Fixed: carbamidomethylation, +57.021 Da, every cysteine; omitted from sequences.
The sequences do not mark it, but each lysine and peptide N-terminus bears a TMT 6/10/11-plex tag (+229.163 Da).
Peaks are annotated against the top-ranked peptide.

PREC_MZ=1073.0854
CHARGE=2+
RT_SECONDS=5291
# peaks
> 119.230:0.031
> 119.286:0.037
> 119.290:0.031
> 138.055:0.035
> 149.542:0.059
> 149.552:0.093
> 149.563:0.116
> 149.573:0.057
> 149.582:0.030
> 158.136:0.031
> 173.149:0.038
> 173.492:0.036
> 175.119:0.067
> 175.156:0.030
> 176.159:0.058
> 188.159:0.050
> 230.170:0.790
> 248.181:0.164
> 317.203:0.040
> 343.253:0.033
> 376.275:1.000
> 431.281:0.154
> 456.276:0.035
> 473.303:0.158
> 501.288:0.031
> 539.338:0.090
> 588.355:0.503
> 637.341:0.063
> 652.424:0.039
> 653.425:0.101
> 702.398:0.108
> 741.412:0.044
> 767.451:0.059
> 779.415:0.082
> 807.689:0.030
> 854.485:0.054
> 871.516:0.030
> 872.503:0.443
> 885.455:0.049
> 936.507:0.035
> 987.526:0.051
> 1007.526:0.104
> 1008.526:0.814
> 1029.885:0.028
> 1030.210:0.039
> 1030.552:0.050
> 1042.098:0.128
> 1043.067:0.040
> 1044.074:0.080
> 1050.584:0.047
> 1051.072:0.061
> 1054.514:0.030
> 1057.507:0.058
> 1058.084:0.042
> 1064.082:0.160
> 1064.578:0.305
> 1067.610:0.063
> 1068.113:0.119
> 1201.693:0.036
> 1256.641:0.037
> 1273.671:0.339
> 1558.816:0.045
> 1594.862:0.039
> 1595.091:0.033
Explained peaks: y1 +K (376.275), y3 +PD (588.355), y4 +N (702.398), y6 +GL (872.503), y7 +D (987.526), b1 +S (317.203), b2 +R (473.303), b6 (871.516), b9 +TWD (1273.671), b9++ (637.341), b12++ +GLN (779.415), b14++ +PD (885.455), b2-NH3 (456.276), b5-NH3 (741.412), b6-NH3 (854.485), b9-NH3 (1256.641), precursor-H2O++ (1064.082), precursor-NH3++ (1064.578), intact tag (230.170)
Leading candidate: SRPTSITWDGLNPDK (prob. 0.99)
Precursor mass error: -3.2 ppm | Share of listed intensity explained: 56% | Organism: Sus scrofa | Neutral mass: 2144.156 Da | Order not fixed by the main ion series: P3-I6, T7-W8, G10-L11, P13-D14

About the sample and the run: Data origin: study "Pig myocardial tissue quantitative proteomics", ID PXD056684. Source species: Sus scrofa domesticus. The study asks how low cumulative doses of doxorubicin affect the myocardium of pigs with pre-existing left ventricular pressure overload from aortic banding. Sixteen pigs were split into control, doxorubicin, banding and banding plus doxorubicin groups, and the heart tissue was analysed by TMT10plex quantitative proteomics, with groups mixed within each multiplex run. Conditions of this sample: strain: Large White; material: myocardial tissue. The digestion used trypsin. Peptides were fragmented with HCD and the spectra were recorded on Orbitrap Fusion.